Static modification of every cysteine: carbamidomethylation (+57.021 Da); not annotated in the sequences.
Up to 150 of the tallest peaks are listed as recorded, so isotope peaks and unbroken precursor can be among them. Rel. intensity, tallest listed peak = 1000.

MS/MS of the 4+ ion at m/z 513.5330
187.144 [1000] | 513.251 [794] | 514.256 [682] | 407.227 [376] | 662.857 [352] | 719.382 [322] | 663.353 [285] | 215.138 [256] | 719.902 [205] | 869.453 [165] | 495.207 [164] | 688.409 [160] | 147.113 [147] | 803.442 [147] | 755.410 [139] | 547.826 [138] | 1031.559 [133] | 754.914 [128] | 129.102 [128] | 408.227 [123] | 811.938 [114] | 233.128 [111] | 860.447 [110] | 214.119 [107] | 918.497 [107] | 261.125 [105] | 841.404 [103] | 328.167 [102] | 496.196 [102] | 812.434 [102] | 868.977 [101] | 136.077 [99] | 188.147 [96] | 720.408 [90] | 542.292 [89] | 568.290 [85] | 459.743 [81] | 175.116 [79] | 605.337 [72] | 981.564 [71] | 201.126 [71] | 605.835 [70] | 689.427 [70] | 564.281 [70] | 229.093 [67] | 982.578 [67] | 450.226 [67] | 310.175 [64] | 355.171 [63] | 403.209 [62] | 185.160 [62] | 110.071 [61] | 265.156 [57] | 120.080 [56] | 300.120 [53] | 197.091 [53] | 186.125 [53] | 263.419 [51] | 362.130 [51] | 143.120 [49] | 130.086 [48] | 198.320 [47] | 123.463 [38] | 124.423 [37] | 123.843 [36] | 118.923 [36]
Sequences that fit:
  TLVNNALDDLHRPALPYK with an M+1 precursor (confidence 99%)
Molecular formula: C92H148N26O27
Explained intensity: 52%
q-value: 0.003
Fragment assignments: 110.07 is imm H, 129.10 is y1-H2O, 130.09 is y1-NH3, 136.08 is imm Y, 147.11 is y1, 186.13 is int VN-CO, 187.14 is a2, 188.15 is a2 13C, 214.12 is int VN, 215.14 is b2, 229.09 is int NN, 233.13 is int PY-CO, 261.13 is int PY, 310.18 is y2, 407.23 is y3, 408.23 is y3 13C, 542.29 is b5, 547.83 is y9 2+, 605.34 is y10 2+, 605.84 is y10 2+ 13C, 662.86 is y11 2+, 688.41 is y6, 719.38 is y12 2+, 754.91 is y13 2+, 755.41 is y13 2+ 13C, 811.94 is y14 2+, 812.43 is y14 2+ 13C, 860.45 is y15-NH3 2+, 918.50 is y16 2+, 981.56 is y8

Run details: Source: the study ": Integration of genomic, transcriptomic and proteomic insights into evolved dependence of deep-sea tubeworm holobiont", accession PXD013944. Recorded for this sample: organism: Paraescarpia echinospica with endosymbiont; material: trophosome; setting: deep-sea cold seep. Digestion was done with trypsin. Note that the instrument was LTQ Orbitrap.